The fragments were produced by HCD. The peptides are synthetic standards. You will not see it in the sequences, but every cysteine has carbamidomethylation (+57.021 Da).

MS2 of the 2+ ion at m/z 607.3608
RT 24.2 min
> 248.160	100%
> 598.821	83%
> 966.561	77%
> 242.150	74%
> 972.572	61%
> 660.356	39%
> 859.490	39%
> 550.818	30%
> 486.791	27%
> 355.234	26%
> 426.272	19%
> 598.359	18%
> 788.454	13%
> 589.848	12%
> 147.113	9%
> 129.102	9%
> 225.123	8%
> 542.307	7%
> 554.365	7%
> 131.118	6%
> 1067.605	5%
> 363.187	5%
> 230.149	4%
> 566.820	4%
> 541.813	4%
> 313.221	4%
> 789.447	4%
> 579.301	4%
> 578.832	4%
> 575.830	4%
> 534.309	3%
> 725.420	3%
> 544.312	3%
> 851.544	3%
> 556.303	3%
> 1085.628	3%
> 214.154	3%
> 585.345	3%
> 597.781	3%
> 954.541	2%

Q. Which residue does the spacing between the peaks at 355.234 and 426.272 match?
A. Gap 71.038: alanine (A), residue mass 71.037.

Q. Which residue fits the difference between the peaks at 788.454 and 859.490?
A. The separation is 71.036, consistent with alanine (A) at residue mass 71.037.

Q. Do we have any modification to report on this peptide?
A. None.

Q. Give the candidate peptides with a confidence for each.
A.
* IQIAKPTVDTK, probability 99%

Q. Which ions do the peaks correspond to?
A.
129.10 → y1-H2O
147.11 → y1
214.15 → a2
225.12 → b2-NH3
230.15 → y2-H2O
242.15 → b2
248.16 → y2
313.22 → int IAK
355.23 → b3
363.19 → y3
426.27 → b4
486.79 → y9++
534.31 → b10++
541.81 → y10-H2O++
542.31 → y10-NH3++
550.82 → y10++
554.37 → b5
598.36 → parent-H2O++
660.36 → y6
788.45 → y7
859.49 → y8
966.56 → b9
972.57 → y9
1067.61 → b10

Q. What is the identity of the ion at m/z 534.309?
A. That's b10++ at m/z 534.309, in other words the first 10 residues (IQIAKPTVDT), charge 2+.